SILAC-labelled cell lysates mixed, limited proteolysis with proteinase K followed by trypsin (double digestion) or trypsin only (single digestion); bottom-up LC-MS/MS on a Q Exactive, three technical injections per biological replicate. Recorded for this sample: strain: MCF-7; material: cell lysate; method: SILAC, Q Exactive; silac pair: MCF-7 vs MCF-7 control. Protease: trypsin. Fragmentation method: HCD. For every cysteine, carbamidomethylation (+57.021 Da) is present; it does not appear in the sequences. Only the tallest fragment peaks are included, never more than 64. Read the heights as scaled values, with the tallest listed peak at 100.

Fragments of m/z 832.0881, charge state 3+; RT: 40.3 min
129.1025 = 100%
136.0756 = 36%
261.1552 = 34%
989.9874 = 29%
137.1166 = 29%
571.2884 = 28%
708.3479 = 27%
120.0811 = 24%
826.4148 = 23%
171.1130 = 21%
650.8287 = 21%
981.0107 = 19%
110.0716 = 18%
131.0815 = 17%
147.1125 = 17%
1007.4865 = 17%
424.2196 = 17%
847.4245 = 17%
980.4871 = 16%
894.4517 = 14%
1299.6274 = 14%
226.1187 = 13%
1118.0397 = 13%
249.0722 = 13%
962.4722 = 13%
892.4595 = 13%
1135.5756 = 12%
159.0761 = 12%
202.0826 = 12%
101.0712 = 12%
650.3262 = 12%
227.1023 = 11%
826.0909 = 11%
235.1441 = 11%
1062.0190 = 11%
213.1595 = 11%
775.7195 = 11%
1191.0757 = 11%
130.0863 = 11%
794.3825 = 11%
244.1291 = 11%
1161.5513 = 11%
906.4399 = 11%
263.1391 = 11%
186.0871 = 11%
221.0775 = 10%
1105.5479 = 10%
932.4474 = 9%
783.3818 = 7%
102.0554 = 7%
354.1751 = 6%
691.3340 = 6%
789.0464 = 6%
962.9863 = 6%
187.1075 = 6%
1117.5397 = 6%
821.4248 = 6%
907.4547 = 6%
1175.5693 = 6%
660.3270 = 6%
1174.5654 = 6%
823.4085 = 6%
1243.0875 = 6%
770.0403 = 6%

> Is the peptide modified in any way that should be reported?
No, there is none to report.

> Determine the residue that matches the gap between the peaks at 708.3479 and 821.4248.
Taking the difference yields 113.0769, in agreement with leucine or isoleucine (L/I), residue mass 113.0841.

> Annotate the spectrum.
Imm-E (102.0554); Imm-H (110.0716); Imm-F (120.0811); y1-H2O (129.1025); y1-NH3 (130.0863); y2++ (131.0815); Imm-Y (136.0756); y1 (147.1125); b2 (171.1130); internal NS (202.0826); y2-NH3 (244.1291); y2 (261.1552); b4-H2O (354.1751); y3 (424.2196); y4 (571.2884); y5 (708.3479); y19+++ (794.3825); y6 (821.4248); p-H2O+++ (826.0909); p-NH3+++ (826.4148); y7 (892.4595); b16++ (962.4722); y15++ (980.4871); y8 (1007.4865); y16++ (1062.0190); y17++ (1105.5479); b18++ (1117.5397); b18++ isotope (1118.0397); y9 (1135.5756); b19++ (1174.5654); y19++ (1191.0757)

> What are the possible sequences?
IGNSYFKEEKYKDAIHFYNK (confidence 0.99)